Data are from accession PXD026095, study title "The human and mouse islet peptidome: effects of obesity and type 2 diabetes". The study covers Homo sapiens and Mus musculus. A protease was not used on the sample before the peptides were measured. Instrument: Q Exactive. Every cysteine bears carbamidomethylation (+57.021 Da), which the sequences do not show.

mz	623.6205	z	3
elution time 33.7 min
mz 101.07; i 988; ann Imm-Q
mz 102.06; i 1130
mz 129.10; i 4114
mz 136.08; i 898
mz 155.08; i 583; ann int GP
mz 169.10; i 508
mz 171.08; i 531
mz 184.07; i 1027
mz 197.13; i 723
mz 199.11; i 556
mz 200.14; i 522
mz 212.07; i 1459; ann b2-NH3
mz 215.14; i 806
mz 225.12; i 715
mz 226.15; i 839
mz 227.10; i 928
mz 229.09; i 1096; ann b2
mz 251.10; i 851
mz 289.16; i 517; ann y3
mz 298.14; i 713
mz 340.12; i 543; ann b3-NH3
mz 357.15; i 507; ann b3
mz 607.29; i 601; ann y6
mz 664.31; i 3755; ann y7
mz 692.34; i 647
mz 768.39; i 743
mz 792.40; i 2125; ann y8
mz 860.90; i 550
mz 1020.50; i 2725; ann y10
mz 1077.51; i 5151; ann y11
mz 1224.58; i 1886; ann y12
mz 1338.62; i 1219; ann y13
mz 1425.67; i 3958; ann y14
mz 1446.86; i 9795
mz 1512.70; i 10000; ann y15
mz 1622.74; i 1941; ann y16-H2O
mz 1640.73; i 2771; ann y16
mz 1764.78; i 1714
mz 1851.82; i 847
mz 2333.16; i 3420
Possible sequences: {"NNQSSNFGPMKGGNFGGR": "99%"}
PTMs: none
Calculated mass: 1867.8384 Da
Matched intensity: 56%
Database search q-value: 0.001
Measured neutral mass: 1867.840 Da
Order taken from the database: P9-M10, G13-F15, G16-R18